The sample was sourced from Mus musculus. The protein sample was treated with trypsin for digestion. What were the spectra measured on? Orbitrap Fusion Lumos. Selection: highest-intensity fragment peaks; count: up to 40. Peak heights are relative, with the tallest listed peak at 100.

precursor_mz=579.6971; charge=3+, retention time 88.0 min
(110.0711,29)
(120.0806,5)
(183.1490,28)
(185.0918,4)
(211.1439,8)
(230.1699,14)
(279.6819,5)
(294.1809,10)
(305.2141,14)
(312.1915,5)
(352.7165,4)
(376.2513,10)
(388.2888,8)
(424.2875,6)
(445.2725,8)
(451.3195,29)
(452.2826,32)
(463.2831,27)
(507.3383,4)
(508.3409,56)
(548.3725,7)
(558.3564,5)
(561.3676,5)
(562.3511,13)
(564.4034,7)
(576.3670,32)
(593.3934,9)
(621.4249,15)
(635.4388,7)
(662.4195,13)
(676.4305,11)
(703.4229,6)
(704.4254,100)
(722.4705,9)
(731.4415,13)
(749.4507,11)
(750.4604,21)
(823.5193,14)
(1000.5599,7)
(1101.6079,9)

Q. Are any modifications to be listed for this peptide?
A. Yes, report a TMTpro tag on the N-terminus and a TMTpro tag on K11.

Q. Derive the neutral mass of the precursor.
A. 1736.069 Da, where the mass equals 3 times (m/z − 1.00728).

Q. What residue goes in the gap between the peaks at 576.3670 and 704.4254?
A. That is a gap of 128.0584, so it matches glutamine (Q) (residue mass 128.0586).

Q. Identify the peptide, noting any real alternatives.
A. {"(+304.21)-ASLQPITTLGK(+304.21)": "near certain, 99%"}

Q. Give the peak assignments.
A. {"b4": 704.4254, "y2": 508.3409, "b3": 576.3670, "y1": 451.3195, "internal PI-CO": 183.1490, "b2": 463.2831, "y3": 621.4249, "cleaved tag": 305.2141, "y5": 823.5193, "a4": 676.4305, "b1": 376.2513, "internal PIT-H2O": 294.1809, "y4": 722.4705, "internal PI": 211.1439, "b2-H2O": 445.2725, "a3": 548.3725, "internal PIT": 312.1915, "b3-H2O": 558.3564}

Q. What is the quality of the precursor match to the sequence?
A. That is an error of +0.1 ppm, since the calculated m/z is 579.6970.

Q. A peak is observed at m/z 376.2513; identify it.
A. Ion b1 is the peak at m/z 376.2513: the first residue (A), charge 1+.

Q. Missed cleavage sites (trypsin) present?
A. None present.

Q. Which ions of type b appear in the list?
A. b1, b2, b3 and b4.